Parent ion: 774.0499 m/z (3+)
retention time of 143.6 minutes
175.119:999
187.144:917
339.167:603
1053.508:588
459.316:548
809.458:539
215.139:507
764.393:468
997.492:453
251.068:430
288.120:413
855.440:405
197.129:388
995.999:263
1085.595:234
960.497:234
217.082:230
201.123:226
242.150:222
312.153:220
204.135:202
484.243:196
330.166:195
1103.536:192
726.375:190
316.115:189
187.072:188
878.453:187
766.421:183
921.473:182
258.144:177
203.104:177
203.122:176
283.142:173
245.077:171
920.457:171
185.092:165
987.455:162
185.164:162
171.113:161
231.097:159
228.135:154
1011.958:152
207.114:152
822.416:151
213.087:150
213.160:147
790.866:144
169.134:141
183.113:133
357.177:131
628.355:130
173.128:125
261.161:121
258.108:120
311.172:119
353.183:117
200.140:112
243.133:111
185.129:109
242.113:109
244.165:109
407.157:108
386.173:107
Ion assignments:
175.119	y1
459.316	y3
764.393	y11(2+)
878.453	y13(2+)
1103.536	y17(2+)
215.139	b2
330.166	b3
628.355	y5-NH3
920.457	y7-NH3
197.129	b2-H2O
312.153	b3-H2O
187.144	a2
288.120	internal-TDA
316.115	internal-EAD
357.177	internal-LDQ
407.157	internal-DQY
Rank 1: ITDAYLDQYLWYEADKRR with an M+1 precursor - high
Molecular formula: C106H155N27O32
Share of listed intensity explained: 37%
Protein: Pre-mRNA-processing-splicing factor 8 (PRPF8, Q6P2Q9)
Protein's organism: Homo sapiens
Observed mass: 2319.128 Da (M+1 peak)
Order not shown by the fragments: A4-Y5, L6-D7, Q8-D15, K16-R17

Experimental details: Organism of origin: Homo sapiens. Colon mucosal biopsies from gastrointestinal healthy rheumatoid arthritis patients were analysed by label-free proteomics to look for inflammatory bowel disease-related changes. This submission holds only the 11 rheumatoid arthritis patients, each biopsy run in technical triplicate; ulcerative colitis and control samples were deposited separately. The sample: material: colon mucosa biopsy; clinical group: rheumatoid arthritis, gastrointestinal healthy; method: label-free LC-MS/MS, Q Exactive Plus, positive DDA. Digestion enzyme: trypsin. The method of fragmentation was HCD.